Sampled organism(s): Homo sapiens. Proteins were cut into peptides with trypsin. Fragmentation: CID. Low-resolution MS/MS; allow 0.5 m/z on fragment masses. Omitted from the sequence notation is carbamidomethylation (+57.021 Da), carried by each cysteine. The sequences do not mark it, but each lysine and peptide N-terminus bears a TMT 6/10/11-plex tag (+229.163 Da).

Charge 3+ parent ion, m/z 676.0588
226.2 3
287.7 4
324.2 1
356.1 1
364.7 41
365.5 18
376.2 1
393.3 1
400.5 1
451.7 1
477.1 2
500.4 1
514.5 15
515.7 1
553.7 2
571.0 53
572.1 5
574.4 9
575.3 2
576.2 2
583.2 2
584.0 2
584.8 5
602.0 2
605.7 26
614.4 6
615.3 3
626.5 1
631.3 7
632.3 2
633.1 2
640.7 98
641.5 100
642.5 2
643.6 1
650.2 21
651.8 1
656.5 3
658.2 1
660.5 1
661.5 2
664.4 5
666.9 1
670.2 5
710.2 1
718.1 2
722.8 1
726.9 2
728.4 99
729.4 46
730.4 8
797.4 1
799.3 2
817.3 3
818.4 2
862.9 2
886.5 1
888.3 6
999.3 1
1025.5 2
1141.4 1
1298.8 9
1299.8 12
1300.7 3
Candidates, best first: {"PSTSSQPILSAPGPTK": "99%"}
Error: +1.7 ppm
Bond coverage: 5 of 15
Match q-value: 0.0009
From protein: E3 ubiquitin-protein ligase HECTD1 (HECTD1, Q9ULT8)
Taxon: Homo sapiens
Precursor neutral mass: 2025.155 Da
Fragment ions: y5 at 728.4, b11-H2O 2+ at 640.7, b9 2+ at 571.0, y5 M+1 at 729.4, y5 2+ at 364.7, y10 2+ or b10-H2O 2+ at 605.7, b11 2+ at 650.2, b8 2+ at 514.5, y3 at 574.4, b11 at 1298.8, y4 at 631.3, p-H2O 3+ at 670.2, y3 2+ at 287.7, y4 M+1 at 632.3, b13 2+ at 726.9, y3 M+1 at 575.3